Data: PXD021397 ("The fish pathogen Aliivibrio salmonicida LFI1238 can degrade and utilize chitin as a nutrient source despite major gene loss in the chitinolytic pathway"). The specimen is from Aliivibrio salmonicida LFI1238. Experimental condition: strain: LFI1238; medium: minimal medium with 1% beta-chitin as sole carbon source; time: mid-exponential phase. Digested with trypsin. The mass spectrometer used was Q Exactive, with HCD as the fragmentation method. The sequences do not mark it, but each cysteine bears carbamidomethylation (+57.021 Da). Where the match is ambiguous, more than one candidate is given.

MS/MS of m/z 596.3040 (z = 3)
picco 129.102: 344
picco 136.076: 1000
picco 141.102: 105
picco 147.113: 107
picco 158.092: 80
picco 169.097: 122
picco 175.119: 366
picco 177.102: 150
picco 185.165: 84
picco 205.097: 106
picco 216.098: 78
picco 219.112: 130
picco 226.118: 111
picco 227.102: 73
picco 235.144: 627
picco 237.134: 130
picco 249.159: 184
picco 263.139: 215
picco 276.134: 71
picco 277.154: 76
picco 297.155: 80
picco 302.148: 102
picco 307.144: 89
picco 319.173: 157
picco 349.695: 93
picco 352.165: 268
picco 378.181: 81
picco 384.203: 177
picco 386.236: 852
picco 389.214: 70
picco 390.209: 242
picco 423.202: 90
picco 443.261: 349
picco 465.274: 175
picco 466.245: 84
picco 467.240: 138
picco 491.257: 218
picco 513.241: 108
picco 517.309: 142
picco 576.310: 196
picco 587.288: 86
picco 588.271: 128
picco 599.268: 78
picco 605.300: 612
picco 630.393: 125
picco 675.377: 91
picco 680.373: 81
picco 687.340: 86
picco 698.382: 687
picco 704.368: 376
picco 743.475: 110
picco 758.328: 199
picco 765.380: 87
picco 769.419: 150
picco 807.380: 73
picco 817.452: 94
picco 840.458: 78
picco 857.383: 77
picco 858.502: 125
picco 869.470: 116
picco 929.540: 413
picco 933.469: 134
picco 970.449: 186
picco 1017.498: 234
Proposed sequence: IKN[+0.9840]GEYTYIVNTASGR 75%
Peak labels: 136.076 imm Y, 158.092 y1-NH3, 175.119 y1, 216.098 internal ASG, 263.139 b5-H2O++, 302.148 y3-NH3, 319.173 y3, 390.209 y4, 491.257 y5, 587.288 y6-H2O, 588.271 y6-NH3, 605.300 y6, 687.340 y12++, 704.368 y7, 807.380 b7, 817.452 y8, 970.449 b8